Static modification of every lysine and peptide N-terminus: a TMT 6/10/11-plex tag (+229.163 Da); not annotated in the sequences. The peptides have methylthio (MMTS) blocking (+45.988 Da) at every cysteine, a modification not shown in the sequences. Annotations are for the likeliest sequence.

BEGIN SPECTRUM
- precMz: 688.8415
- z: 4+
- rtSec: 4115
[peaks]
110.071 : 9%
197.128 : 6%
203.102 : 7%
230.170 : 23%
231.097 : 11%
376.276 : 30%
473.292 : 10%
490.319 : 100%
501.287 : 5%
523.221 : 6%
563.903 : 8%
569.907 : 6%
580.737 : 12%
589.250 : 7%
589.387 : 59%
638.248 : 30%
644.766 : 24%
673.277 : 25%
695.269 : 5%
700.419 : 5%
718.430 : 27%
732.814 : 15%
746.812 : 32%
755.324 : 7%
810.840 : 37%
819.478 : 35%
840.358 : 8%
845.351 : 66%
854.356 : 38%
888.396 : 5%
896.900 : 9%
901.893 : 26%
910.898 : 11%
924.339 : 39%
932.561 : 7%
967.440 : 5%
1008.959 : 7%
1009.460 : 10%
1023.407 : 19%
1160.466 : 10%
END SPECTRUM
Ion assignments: immonium H 110.071, internal TE-CO 203.102, whole tag 230.170, internal TE 231.097, y1 376.276, y2-NH3 473.292, y2 490.319, b3 523.221, b10++ 580.737, y3 589.387, b4 638.248, b11++ 644.766, b12++ 673.277, b5 695.269, y4-H2O 700.419, y4 718.430, b13++ 746.812, b14++ 810.840, y5 819.478, b15-H2O++ 845.351, b15++ 854.356, b16-H2O++ 901.893, b16++ 910.898, b8 924.339, y6 932.561, b17++ 967.440, b18-H2O++ 1008.959, b18-NH3++ 1009.460, b9 1023.407, b10 1160.466
Sequences that fit: {"CSGN[+0.9840]GGGDVHQGFQSLLTEVNK": 0.99}
Calculated monoisotopic mass: 2751.3362 Da
Share of listed intensity explained: 91%
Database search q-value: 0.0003
Observed mass: 2751.337 Da

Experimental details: Taxon: Mus musculus. The peptides come from proteins digested with trypsin. Measured on Orbitrap Fusion Lumos.